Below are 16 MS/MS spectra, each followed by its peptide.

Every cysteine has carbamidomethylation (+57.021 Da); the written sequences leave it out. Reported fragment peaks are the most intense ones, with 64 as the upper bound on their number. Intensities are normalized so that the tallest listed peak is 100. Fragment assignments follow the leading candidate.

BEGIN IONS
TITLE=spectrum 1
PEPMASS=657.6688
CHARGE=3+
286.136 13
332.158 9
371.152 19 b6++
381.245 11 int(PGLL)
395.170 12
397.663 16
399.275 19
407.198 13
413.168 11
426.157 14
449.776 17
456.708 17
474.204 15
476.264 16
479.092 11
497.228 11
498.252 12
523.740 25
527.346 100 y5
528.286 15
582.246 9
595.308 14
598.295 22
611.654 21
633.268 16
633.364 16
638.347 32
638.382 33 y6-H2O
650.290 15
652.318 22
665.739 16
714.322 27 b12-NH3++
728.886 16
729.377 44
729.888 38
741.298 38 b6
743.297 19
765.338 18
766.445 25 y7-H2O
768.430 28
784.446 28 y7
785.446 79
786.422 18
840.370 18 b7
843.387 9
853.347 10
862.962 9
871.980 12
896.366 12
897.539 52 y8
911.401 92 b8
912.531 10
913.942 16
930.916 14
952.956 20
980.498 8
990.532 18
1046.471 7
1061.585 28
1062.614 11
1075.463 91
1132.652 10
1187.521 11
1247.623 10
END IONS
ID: TDLHNCVAYIQEPGLLK
Match confidence: fairly high

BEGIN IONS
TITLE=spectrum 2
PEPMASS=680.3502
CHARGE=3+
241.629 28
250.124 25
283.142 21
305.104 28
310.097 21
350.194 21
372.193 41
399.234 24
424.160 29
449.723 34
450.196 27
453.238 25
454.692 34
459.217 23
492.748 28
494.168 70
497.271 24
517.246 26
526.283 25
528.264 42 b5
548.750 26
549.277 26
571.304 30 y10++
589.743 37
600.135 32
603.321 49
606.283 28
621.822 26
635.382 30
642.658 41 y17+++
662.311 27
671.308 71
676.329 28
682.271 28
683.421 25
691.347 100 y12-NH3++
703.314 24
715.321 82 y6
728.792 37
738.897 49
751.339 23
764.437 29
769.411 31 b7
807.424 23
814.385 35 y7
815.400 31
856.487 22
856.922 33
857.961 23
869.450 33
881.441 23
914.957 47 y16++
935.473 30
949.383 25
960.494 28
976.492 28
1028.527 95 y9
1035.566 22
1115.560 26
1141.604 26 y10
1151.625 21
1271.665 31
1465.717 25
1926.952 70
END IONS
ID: LPTDTLQELLTVHAACEK
Match confidence: fairly high

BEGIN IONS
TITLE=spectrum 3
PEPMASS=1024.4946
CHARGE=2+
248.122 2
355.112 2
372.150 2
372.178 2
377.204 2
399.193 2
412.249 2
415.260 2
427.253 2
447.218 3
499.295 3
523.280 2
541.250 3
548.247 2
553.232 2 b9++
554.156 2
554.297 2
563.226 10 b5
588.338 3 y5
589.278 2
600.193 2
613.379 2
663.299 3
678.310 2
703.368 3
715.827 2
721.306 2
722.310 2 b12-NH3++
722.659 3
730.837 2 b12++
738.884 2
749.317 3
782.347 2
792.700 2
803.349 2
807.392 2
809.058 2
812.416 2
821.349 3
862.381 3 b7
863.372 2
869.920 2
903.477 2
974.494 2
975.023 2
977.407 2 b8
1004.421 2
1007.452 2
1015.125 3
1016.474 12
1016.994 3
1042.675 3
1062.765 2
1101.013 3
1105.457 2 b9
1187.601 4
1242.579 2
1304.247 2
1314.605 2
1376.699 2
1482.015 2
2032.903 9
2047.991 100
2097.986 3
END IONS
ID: [Gln->pyro-Glu]-QAQDHWLDQQLNIAEQK
Match confidence: fairly high

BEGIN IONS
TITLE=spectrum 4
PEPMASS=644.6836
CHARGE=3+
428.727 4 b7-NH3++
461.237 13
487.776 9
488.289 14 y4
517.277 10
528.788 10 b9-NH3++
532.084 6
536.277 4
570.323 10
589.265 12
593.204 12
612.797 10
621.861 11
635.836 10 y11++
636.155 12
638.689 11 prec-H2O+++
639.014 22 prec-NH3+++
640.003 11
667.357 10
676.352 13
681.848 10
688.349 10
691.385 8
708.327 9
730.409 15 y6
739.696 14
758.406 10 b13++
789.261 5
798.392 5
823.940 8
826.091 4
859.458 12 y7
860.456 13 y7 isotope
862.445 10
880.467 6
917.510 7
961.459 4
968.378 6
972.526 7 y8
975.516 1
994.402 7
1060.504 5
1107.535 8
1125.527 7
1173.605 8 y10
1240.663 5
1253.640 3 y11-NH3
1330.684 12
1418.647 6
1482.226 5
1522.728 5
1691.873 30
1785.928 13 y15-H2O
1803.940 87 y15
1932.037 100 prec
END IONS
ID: KIYEKPNSIEELAELR
Match confidence: high

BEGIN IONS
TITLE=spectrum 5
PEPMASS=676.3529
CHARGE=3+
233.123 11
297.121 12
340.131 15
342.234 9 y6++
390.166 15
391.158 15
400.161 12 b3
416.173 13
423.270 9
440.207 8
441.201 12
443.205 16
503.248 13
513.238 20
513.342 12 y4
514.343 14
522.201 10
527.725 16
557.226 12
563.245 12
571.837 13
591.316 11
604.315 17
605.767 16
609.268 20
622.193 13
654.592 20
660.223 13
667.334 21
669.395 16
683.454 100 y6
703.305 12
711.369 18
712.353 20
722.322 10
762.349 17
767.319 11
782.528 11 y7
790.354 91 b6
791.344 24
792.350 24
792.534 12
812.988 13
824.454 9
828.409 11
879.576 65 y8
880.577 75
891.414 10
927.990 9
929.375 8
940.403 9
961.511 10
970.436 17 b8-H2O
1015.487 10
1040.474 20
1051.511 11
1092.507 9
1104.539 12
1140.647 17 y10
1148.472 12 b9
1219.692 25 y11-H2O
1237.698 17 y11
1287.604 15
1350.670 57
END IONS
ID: HDFNYLPTCPVGLIKPR
Match confidence: fairly high

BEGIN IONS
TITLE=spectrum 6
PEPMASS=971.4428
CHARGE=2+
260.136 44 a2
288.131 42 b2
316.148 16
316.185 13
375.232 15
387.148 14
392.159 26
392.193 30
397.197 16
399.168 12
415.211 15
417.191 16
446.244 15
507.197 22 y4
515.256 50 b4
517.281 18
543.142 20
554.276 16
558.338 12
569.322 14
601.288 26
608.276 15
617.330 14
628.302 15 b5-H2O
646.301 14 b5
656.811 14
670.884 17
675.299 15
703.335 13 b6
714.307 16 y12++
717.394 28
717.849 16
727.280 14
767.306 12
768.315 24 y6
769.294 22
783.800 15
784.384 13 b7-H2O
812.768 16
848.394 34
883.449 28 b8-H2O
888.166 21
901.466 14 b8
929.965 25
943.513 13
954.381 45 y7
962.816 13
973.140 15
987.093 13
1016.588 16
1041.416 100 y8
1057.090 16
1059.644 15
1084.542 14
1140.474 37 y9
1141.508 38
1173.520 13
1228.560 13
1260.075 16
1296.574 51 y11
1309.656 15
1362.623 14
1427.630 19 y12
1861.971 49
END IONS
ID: TWVQMGVVSWNFDCGR
Match confidence: high

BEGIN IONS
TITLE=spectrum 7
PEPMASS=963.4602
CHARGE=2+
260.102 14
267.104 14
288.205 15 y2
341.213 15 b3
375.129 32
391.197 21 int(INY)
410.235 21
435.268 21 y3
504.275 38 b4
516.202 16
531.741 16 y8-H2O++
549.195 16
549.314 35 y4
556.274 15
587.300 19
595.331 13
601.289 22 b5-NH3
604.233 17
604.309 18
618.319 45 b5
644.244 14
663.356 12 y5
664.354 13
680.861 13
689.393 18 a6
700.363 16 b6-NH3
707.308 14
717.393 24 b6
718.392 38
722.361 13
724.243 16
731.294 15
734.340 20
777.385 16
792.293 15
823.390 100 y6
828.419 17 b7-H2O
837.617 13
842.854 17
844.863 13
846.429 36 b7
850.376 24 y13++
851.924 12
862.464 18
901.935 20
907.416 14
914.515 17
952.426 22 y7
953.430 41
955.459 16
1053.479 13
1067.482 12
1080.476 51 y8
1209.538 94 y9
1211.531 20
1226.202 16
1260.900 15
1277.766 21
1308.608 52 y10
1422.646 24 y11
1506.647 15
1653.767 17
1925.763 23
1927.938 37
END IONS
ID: IINYNVEQECNNFLR
Match confidence: high

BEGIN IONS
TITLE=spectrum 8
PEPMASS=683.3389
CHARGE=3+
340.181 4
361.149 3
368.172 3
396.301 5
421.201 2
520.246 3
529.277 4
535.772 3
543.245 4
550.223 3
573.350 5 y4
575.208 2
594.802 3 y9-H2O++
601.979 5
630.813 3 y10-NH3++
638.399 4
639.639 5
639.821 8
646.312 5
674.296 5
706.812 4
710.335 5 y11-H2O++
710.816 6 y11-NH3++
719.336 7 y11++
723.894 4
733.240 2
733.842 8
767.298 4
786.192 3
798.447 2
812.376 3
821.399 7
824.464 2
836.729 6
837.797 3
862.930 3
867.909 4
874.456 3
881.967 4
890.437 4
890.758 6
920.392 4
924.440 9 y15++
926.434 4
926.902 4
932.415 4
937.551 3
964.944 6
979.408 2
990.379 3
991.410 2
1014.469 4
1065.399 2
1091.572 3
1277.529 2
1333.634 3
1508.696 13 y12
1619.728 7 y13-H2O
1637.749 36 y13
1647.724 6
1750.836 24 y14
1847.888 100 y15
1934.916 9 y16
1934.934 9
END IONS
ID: LSPLEACAHSFFDELRR
Match confidence: fairly high

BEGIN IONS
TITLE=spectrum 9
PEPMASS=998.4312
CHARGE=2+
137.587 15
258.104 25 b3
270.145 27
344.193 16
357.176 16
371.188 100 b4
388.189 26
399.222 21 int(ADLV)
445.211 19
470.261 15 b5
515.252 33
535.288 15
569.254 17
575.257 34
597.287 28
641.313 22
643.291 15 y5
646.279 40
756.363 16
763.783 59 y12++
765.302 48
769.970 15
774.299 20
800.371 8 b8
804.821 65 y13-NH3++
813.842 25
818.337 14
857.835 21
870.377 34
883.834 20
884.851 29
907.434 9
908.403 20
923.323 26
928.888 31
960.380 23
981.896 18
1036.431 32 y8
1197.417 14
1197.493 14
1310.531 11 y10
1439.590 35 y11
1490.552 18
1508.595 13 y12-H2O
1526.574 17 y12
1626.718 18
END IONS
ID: AADLVSENCETYEAHMR
Match confidence: fairly high

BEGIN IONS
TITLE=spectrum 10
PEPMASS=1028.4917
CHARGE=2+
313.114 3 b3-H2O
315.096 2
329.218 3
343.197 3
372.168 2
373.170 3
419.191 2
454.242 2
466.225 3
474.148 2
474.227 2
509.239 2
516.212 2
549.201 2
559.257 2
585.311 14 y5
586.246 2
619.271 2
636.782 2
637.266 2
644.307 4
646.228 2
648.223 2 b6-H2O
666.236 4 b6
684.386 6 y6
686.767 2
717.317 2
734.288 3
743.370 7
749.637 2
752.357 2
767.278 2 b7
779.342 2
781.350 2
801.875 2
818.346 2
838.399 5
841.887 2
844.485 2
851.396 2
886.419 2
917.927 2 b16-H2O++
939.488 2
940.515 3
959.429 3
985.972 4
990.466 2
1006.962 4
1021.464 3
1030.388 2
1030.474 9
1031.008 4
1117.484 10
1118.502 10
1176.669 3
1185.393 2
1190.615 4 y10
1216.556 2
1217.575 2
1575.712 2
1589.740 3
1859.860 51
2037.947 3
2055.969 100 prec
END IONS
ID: SNEYGDTVYTIEVPFHGK
Match confidence: fairly high

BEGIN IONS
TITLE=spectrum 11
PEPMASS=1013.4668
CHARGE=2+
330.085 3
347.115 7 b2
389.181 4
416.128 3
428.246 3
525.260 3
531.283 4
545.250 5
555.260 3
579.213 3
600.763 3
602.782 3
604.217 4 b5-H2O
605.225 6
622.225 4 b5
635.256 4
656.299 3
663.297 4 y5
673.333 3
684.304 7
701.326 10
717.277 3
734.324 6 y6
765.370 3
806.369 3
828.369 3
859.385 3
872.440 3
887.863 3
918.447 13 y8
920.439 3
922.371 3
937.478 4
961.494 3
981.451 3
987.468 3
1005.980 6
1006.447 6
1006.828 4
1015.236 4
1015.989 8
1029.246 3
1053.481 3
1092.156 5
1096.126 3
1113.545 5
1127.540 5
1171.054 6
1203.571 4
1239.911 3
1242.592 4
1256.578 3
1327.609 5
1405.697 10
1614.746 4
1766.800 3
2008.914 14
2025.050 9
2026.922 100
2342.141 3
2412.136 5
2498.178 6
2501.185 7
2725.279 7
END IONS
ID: WCSSTPFELIAAEETER
Match confidence: fairly high

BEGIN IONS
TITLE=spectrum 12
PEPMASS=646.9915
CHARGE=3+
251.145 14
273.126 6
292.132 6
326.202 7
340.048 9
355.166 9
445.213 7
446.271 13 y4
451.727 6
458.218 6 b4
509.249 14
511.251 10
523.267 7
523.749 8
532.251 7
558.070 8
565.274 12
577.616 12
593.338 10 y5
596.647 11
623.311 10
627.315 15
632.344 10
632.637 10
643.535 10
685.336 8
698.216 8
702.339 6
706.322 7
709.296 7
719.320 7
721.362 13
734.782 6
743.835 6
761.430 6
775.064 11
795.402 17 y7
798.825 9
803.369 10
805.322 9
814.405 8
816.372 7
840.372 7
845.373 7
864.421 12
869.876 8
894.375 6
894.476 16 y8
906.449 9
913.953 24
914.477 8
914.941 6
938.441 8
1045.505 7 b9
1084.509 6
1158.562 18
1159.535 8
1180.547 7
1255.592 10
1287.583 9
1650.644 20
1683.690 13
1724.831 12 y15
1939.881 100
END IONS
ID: ITNEKGECIVSDFTIGR
Match confidence: fairly high

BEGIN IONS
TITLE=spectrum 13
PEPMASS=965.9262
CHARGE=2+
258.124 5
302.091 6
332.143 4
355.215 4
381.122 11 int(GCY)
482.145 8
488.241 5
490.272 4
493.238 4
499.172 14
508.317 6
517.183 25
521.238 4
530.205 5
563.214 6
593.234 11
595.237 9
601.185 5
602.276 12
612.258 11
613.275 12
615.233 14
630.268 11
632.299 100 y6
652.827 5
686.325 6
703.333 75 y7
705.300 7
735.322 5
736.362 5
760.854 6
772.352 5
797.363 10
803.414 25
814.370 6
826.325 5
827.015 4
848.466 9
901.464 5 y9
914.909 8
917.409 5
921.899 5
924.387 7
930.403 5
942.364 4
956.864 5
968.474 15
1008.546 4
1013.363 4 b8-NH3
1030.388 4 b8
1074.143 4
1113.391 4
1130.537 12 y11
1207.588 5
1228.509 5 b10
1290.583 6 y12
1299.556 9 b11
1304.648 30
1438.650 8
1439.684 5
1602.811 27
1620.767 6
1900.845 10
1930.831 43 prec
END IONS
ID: LGCYFCNDVVAPGDSTR
Match confidence: fairly high

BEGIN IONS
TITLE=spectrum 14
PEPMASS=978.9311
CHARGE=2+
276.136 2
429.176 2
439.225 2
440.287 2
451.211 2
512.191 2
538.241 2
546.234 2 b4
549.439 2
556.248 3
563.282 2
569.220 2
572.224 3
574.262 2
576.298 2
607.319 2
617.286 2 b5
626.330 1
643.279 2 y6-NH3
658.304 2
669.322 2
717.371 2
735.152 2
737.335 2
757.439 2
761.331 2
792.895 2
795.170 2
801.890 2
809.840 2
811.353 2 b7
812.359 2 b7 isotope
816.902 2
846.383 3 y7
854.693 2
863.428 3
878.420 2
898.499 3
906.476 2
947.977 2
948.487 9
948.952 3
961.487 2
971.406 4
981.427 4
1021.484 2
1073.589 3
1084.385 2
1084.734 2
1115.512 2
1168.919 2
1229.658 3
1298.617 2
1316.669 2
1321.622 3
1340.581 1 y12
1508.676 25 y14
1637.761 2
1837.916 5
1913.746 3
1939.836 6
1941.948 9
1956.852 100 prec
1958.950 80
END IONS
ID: [Acetyl]-MFQPAGHGQDWAMEGPR
Match confidence: fairly high

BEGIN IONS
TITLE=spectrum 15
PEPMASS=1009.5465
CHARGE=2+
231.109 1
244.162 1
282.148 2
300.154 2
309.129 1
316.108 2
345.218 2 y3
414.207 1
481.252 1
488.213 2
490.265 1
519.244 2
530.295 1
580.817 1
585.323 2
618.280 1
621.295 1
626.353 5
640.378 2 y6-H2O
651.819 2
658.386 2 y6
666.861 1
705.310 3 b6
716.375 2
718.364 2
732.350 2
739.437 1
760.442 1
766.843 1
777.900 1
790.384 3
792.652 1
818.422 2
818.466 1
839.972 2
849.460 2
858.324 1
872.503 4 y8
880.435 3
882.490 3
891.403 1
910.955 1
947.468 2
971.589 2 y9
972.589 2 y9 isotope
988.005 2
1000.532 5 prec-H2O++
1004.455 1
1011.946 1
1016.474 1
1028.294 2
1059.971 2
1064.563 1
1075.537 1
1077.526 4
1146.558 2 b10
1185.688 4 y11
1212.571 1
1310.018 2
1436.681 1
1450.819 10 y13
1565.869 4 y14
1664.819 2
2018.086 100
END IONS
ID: [Gln->pyro-Glu]-QLLDDHKDVVTLLAEGLR
Match confidence: fairly high

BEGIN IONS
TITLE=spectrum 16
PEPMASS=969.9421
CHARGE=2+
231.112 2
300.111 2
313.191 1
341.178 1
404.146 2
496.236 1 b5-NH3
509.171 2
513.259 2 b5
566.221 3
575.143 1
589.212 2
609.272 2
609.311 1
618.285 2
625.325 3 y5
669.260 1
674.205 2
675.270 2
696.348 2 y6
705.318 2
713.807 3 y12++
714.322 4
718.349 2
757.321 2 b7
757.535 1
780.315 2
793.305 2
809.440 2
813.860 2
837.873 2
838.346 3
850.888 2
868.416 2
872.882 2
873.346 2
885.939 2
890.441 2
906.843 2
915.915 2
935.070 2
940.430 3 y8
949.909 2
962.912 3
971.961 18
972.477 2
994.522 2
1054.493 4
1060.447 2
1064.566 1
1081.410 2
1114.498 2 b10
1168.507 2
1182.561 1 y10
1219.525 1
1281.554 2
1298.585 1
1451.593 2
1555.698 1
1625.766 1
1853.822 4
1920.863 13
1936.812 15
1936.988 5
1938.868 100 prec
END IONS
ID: ELAQAEDELDEAHNQAR
Match confidence: fairly high

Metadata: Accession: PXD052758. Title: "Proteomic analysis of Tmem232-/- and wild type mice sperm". The sample under study is from Mus musculus. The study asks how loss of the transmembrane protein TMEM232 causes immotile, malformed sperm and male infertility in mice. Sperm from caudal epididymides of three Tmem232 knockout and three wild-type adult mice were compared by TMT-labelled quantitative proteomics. The protease here was trypsin. The data come from timsTOF Pro. Where isotope peaks gave a fragment's charge, it was converted to its singly charged m/z.